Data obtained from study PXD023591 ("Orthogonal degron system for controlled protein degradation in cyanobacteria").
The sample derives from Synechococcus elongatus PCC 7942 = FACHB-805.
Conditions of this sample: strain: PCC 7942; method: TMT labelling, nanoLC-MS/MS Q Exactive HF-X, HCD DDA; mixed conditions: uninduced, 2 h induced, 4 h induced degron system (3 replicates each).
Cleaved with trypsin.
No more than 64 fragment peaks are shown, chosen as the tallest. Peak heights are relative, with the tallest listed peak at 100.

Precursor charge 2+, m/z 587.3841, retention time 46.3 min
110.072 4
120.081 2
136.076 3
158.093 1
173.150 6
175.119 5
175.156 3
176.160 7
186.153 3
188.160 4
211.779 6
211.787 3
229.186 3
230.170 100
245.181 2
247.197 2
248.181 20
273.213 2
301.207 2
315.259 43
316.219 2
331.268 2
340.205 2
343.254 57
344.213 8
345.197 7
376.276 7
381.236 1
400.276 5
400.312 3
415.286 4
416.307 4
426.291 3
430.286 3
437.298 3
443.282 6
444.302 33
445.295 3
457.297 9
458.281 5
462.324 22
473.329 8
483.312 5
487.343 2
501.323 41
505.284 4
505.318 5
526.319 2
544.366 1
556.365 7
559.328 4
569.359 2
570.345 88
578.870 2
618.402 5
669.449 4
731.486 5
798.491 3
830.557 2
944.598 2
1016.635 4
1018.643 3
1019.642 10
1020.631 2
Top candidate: (tmt)-LAIAAEK(tmt)
Probability: 40%
Observed mass: 1172.754 Da
Marked peaks: intact tag = 230.170 | a1 = 315.259 | b1 = 343.254 | y1 = 376.276 | y2 = 505.318 | y3-NH3 = 559.328 | prec-NH3(2+) = 578.870 | b5 = 669.449 | b6 = 798.491